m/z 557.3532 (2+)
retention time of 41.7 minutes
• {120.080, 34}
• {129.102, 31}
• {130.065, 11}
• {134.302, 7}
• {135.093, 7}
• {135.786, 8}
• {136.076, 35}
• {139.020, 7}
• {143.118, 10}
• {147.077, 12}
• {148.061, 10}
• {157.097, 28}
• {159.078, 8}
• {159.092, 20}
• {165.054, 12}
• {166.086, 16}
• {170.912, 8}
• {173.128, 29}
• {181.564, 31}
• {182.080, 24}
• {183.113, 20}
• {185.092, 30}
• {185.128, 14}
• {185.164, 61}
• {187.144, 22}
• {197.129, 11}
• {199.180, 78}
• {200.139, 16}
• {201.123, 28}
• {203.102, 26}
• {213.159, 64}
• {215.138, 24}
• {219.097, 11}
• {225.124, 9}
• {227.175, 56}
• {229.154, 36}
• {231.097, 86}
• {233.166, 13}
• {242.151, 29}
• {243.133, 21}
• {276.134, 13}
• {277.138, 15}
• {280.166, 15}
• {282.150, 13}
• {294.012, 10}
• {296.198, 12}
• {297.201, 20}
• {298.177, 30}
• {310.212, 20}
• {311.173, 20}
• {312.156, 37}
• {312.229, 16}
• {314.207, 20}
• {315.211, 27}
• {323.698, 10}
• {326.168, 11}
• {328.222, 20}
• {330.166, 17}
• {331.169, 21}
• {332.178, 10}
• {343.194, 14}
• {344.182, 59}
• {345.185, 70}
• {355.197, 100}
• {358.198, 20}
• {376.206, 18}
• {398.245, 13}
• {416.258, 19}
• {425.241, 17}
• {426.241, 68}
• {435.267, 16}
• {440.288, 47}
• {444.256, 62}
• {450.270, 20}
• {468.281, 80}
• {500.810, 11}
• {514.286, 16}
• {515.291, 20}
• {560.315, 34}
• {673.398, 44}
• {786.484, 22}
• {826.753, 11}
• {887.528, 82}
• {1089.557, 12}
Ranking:
- ILTIIGRAKE: 0.99
Modified residues: none; Elemental formula: C50H92N14O14; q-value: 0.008; Protein match: Protein lifeguard 1 (GRINA, Q7Z429); Taxon: Homo sapiens; Neutral mass: 1112.692 Da; Residues whose order the peaks leave open: G6-K9
Marked peaks:
148.061  y1 +E
560.315  y5
673.398  y6 +I
786.484  y7 +I
887.528  y8 +T
500.810  y9 2+ +L
227.175  b2 +IL
328.222  b3 +T
330.166  y3-NH3
435.267  y8-H2O 2+
310.212  b3-H2O
199.180  a2

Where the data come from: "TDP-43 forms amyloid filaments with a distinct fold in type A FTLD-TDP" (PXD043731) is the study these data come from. This sample is of Homo sapiens origin. Cleaved with chymotrypsin. Recorded with HCD fragmentation (instrument: Orbitrap Eclipse).